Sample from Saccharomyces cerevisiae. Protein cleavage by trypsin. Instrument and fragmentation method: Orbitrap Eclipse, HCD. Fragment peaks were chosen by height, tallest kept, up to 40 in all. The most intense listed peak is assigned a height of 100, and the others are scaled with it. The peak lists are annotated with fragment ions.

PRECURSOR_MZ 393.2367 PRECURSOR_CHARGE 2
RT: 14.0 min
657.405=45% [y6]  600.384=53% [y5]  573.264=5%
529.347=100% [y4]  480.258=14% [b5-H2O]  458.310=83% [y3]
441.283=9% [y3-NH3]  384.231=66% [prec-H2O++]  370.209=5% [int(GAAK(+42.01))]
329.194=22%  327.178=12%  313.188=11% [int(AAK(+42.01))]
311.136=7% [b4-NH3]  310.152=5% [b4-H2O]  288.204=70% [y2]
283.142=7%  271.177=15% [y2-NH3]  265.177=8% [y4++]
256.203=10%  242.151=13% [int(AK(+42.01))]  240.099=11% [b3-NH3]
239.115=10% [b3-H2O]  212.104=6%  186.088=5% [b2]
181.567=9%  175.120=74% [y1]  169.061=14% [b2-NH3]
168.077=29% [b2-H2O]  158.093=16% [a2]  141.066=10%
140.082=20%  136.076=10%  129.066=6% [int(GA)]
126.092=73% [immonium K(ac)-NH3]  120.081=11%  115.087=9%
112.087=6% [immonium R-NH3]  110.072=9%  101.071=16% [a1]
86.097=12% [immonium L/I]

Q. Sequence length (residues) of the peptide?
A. The peptide has 7 residues.

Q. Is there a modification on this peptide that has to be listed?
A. Affirmative: acetylation on K5.

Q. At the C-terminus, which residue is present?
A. Arginine (R)

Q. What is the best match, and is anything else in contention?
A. QGAAK(+42.01)LR
Confidence in the match: firm

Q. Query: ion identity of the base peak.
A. m/z 529.347: y4, the last 4 residues (AKLR), charge 1+.

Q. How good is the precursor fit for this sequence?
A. Calc. m/z 393.2350, error +4.2 ppm.